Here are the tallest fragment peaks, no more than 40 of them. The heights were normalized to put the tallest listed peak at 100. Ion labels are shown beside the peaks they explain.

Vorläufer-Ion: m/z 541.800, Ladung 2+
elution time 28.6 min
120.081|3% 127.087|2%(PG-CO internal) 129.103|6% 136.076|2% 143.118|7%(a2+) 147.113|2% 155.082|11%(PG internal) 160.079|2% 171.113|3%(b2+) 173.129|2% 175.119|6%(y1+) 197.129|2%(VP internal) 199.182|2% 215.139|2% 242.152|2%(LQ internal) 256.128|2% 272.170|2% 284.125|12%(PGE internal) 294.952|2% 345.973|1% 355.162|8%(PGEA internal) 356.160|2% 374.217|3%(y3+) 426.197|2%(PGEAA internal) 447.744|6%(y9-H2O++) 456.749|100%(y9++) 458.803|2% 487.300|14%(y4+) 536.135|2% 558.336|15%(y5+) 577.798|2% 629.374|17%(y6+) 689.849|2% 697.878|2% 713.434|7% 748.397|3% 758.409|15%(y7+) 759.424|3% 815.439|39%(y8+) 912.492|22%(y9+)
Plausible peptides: {"AVPGEAALQAR": "99%"}
Modified residues: none; Calculated monoisotopic mass: 1081.5880 Da; Intensity explained: 85%; From protein: Junctional sarcoplasmic reticulum protein 1 (JSRP1, Q96MG2)

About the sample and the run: The sample was sourced from Homo sapiens. The fragmentation method was HCD.